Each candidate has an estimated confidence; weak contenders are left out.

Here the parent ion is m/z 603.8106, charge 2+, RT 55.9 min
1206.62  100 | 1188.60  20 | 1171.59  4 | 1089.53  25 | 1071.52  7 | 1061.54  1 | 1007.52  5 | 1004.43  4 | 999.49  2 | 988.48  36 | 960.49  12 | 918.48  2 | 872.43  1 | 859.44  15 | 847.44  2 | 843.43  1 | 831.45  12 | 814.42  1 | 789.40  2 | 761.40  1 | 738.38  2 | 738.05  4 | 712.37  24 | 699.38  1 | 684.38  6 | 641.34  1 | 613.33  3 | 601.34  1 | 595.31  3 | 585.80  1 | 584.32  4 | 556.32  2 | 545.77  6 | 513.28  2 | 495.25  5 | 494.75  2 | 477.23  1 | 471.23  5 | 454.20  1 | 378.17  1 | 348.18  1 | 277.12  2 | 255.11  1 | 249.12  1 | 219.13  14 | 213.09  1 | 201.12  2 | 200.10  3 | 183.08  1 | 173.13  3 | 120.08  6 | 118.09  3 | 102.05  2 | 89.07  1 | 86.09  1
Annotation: 118.09 is y1 +V | 219.13 is y2 +T | 348.18 is y3 +E | 495.25 is y4 +F | 1007.52 is y8 | 200.10 is b2 +AQ | 471.23 is b4 +DR | 584.32 is b5 +L | 712.37 is b6 +Q | 859.44 is b7 +F | 988.48 is b8 +E | 494.75 is b8++ | 1089.53 is b9 +T | 201.12 is y2-H2O | 477.23 is y4-H2O | 183.08 is b2-NH3 | 454.20 is b4-NH3 | 1071.52 is b9-H2O | 556.32 is a5 | 684.38 is a6 | 831.45 is a7 | 960.49 is a8 | 1061.54 is a9 | 1206.62 is p | 249.12 is FE-CO internal | 277.12 is FE internal | 378.17 is FET internal | 513.28 is QDRL internal | 86.09 is imm. L/I | 102.05 is imm. E | 120.08 is imm. F
Hits:
#1 AQDRLQFETV (0.99)
Modified residues: none
Formula: C52H83N15O18
Precursor mass error: +2.1 ppm
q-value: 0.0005
From protein: Nuclear receptor subfamily 0 group B member 1 (NR0B1, P51843)
Position in protein: 300-309
Protein's organism: Homo sapiens
Observed mass: 1205.607 Da
Order not fixed by the main ion series: A1-Q2, D3-R4

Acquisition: This one is from Homo sapiens. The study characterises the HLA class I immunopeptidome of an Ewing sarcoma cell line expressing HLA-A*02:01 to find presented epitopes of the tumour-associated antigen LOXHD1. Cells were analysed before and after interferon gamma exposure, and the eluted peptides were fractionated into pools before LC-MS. No enzymatic digestion preceded the measurement of these peptides. Mass spectrometer used: Orbitrap Fusion.